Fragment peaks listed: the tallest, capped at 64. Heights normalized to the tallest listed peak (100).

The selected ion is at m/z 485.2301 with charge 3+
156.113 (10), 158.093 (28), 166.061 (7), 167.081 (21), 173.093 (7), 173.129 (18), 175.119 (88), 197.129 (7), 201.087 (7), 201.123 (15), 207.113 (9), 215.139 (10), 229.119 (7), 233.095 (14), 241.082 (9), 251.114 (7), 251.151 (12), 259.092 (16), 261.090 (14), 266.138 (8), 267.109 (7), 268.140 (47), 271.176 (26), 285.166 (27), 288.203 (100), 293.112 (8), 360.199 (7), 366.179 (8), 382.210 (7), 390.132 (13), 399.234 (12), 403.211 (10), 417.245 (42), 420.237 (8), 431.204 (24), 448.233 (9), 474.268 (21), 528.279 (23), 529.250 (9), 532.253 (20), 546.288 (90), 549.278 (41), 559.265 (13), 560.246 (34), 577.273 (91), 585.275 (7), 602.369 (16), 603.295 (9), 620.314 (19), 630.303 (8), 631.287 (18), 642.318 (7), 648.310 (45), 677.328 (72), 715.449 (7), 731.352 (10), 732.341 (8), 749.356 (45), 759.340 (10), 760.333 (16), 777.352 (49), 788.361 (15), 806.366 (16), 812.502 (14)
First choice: QRYEAEMEEIR
Certainty: 0.99
Modified residues: none
Theoretical neutral mass: 1452.6667 Da
Error: +1.2 ppm
From protein: Ketol-acid reductoisomerase, mitochondrial (MMYC01_202957, A0A175WE38)
Location: 376-386
Neutral mass: 1452.668 Da
Residues the ladder does not order: Q1-R2
Peak identities:
156.113 10 ?
158.093 28 y1-17
166.061 7 ?
167.081 21 ?
173.093 7 EA-28 internal
173.129 18 ?
175.119 88 y1
197.129 7 ?
201.087 7 EA internal
201.123 15 ?
207.113 9 ?
215.139 10 ?
229.119 7 ?
233.095 14 EM-28 internal
241.082 9 EE-18 internal
251.114 7 ?
251.151 12 ?
259.092 16 EE internal
261.090 14 EM internal
266.138 8 ?
267.109 7 ?
268.140 47 b2-17
271.176 26 y2-17
285.166 27 b2
288.203 100 y2
293.112 8 YE internal
360.199 7 ?
366.179 8 ?
382.210 7 ?
390.132 13 EME internal
399.234 12 y3-18
403.211 10 ?
417.245 42 y3
420.237 8 a3
431.204 24 b3-17
448.233 9 b3
474.268 21 ?
528.279 23 y4-18
529.250 9 ?
532.253 20 ?
546.288 90 y4
549.278 41 a4
559.265 13 b4-18
560.246 34 b4-17
577.273 91 b4
585.275 7 ?
602.369 16 ?
603.295 9 ?
620.314 19 a5
630.303 8 b5-18
631.287 18 b5-17
642.318 7 ?
648.310 45 b5
677.328 72 y5
715.449 7 ?
731.352 10 ?
732.341 8 ?
749.356 45 a6
759.340 10 b6-18
760.333 16 b6-17
777.352 49 b6
788.361 15 y6-18
806.366 16 y6
812.502 14 ?

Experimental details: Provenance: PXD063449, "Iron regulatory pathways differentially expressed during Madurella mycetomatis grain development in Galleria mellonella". The origin of the sample is Madurella mycetomatis. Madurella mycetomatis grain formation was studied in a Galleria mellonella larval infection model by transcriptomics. Experimental condition: strain: MM55; material: mycelia; treatment: iron limitation; time: 7 days; medium: iron-deplete yeast nitrogen base with glucose and glutamine, pH 6.5; extract: SDS lysate, FASP tryptic digest. Proteins were cut into peptides with trypsin. Tandem mass spectra were obtained on Q Exactive by means of HCD fragmentation.